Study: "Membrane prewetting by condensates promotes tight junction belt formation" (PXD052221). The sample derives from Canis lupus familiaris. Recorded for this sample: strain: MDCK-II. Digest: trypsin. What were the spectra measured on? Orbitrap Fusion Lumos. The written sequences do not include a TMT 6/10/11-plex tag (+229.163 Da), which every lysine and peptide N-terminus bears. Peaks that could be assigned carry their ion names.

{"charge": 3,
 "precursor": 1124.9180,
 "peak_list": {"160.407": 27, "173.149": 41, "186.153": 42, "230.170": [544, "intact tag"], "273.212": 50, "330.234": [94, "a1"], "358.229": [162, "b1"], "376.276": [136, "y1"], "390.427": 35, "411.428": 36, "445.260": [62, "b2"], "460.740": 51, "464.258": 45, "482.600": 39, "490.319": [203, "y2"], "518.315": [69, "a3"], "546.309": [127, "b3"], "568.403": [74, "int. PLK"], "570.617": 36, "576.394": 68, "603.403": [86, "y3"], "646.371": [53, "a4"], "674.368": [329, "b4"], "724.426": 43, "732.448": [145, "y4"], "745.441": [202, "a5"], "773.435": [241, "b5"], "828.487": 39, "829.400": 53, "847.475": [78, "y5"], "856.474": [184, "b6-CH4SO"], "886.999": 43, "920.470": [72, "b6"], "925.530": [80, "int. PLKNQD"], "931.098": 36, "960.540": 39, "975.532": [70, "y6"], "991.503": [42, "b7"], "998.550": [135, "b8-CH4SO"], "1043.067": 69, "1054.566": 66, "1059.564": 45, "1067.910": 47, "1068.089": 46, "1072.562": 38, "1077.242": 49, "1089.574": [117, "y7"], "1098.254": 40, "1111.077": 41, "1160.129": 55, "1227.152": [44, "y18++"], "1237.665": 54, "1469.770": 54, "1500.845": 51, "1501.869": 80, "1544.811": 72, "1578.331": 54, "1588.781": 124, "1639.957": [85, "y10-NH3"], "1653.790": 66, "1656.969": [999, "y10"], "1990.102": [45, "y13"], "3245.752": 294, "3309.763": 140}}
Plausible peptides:
1. QSTQVM(ox)AASM(ox)SAFDPLKNQDEINK: 99%
Formula: C135[13C]12H241N34[15N]3O48S2
Precursor error: +0.4 ppm
Share of listed intensity explained: 67%
Bonds covered: 16 of 23
Neutral mass: 3371.732 Da
Stretches of unproven order: A8-S11, A12-D14, P15-K17